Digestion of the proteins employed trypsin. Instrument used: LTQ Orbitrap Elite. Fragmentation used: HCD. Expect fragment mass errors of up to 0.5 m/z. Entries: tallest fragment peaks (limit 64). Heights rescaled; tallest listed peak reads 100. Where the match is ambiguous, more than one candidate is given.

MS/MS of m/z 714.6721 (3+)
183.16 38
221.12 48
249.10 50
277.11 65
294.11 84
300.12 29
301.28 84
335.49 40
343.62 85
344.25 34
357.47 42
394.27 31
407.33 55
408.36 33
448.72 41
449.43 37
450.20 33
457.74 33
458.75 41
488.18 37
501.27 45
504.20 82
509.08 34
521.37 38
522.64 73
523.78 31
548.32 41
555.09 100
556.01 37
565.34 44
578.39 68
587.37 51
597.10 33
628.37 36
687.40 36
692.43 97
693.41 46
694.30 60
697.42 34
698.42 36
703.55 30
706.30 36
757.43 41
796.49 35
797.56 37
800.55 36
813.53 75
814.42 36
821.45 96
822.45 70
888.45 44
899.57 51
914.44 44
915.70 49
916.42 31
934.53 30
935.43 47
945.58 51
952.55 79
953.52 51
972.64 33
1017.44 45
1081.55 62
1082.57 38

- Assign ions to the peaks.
  294.11 is y2 | 407.33 is y3 | 521.37 is y4 | 578.39 is y5 | 692.43 is y6 | 821.45 is y7 | 952.55 is y8 | 1081.55 is y9 | 504.20 is b4 | 301.28 is b5^2+ | 813.53 is b7 | 934.53 is y8-H2O | 693.41 is y6 isotope | 814.42 is b7 isotope | 953.52 is y8 isotope | 1082.57 is y9 isotope

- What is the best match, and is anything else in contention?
  M(+15.99)NKNPIVTFEMENGNIM(+15.99)K
Assignment confidence: secure

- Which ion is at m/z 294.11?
  Ion y2 is the peak at m/z 294.11: the last 2 residues (MK), charge 1+.

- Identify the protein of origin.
  Peptidyl-prolyl cis-trans isomerase (Ccel_1402, B8I1F8, Ruminiclostridium cellulolyticum), residues 1 to 18.